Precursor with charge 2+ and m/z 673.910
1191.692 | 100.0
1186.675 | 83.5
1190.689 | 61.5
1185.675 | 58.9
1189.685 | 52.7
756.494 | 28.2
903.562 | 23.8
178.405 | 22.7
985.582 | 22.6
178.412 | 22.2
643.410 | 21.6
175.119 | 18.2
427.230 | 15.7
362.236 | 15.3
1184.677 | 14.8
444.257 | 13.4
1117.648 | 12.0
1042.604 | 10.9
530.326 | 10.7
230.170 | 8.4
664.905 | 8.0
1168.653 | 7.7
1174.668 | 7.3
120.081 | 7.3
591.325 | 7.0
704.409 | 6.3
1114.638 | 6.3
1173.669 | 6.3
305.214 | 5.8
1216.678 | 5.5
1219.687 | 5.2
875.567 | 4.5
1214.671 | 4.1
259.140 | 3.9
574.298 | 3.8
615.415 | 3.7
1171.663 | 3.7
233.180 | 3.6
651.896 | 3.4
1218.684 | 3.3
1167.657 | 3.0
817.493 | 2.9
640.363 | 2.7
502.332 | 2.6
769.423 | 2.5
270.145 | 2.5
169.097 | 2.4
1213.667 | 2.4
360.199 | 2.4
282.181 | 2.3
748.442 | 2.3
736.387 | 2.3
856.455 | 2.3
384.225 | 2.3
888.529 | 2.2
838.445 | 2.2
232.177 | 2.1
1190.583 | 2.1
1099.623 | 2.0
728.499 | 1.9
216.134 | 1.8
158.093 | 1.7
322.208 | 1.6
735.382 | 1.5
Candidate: (+304.21)-GPALLFPATR
Probability correct: 0.99
Mods: a TMTpro tag on the N-terminus
Chemical formula: C57[13C]7H104N14[15N]2O15
Matched intensity: 30%
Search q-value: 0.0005
Source protein: Tribbles homolog 1 (TRIB1, Q96RU8)
Location: 18-27
Neutral mass: 1345.805 Da
Order taken from the database: P7-T9
Peaks accounted for: 175.119 y1, 444.257 y4, 591.325 y5, 704.409 y6, 817.493 y7, 888.529 y8, 985.582 y9, 362.236 b1, 530.326 b3, 643.410 b4, 756.494 b5, 903.562 b6, 158.093 y1-NH3, 259.140 y2-NH3, 427.230 y4-NH3, 574.298 y5-NH3, 502.332 a3, 615.415 a4, 728.499 a5, 875.567 a6, 664.905 precursor-H2O 2+, 270.145 internal PAT, 282.181 internal PAL, 120.081 imm(F), 305.214 cleaved tag

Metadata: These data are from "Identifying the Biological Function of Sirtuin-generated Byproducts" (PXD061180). Taxonomy: Homo sapiens. The proteins had been digested by trypsin. Instrument and fragmentation method: Orbitrap Fusion Lumos, HCD.